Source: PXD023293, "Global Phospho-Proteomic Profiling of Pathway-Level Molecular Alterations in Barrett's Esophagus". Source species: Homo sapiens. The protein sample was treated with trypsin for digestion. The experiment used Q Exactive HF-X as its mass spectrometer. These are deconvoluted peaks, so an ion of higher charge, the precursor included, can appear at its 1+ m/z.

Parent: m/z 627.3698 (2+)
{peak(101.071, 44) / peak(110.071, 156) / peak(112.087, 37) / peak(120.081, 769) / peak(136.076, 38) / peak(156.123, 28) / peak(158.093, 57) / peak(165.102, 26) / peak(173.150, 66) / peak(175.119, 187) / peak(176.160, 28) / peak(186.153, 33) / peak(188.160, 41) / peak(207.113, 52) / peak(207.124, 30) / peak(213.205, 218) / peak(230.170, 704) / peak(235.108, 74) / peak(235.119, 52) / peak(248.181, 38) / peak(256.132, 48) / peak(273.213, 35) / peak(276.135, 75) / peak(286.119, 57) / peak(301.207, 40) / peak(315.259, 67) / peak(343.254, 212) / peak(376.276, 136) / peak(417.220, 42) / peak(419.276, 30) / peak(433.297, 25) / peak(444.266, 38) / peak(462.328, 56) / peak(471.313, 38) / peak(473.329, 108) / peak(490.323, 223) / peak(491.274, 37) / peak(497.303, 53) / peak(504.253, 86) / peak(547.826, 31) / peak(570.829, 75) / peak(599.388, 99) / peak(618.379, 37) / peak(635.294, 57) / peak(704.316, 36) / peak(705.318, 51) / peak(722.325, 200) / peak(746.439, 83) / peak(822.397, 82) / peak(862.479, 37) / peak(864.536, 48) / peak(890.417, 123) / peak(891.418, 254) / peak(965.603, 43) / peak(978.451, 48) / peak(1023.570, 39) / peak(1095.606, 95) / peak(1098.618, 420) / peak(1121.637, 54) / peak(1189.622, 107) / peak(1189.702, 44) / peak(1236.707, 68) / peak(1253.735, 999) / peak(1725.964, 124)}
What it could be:
1. [TMT6plex]-AGIFQPHVR (95%)
Mods: a TMT 6/10/11-plex tag on the N-terminus; Chemical formula: C55[13C]4H93N16[15N]O13; Error: +0.6 ppm; Matched intensity: 44%; Protein match: Nuclear pore complex protein Nup155 (NUP155, O75694); Species: Homo sapiens; Observed mass: 1252.725 Da
Ions assigned:
ion	m/z
y1	175.119
b1	301.207
b3	471.313
b4	618.379
b5	746.439
y1-NH3	158.093
y4-NH3	491.274
a1	273.213
prec	1253.735
Q immonium	101.071
H immonium	110.071
R-NH3 immonium	112.087
F immonium	120.081
cleaved tag	230.170